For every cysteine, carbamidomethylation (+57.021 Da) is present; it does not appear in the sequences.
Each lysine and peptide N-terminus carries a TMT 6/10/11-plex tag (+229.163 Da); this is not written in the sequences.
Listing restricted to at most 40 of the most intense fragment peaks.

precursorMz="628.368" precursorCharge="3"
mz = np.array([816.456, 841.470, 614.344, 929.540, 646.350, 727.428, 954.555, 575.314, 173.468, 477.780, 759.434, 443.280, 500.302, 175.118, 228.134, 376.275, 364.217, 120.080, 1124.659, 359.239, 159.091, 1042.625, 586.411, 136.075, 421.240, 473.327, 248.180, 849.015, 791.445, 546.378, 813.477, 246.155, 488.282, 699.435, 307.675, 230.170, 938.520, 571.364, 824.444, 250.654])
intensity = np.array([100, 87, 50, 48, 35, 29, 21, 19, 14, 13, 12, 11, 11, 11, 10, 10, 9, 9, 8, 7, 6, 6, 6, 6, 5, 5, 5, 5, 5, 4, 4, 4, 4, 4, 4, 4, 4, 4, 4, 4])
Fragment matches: 175.118 = y1 | 228.134 = internal-NL | 230.170 = tag ion | 246.155 = y2 | 359.239 = y3 | 443.280 = b2 | 488.282 = y4 | 500.302 = b3 | 575.314 = y5 | 614.344 = b4 | 646.350 = y6 | 699.435 = a5 | 727.428 = b5 | 759.434 = y7 | 813.477 = a6 | 816.456 = y8 | 824.444 = b6-NH3 | 841.470 = b6 | 929.540 = y9 | 954.555 = b7 | 1042.625 = y10 | 1124.659 = b9
Possible identities:
1) NVGNLNILGIASELAR (prob. 0.99)
Formula: C79[13C]4H144N23[15N]O25
Calculated monoisotopic mass: 1882.0839 Da
Intensity explained: 81%
Cleavages seen: 14 of 15
From protein: Dihydrolipoamide acetyltransferase component of pyruvate dehydrogenase complex (CTHT_0009610, G0S0D3)
Residues: 387-402

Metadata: The sample was sourced from Thermochaetoides thermophila. Digestion was done with trypsin. Instrument = Q Exactive Plus; fragmentation = HCD.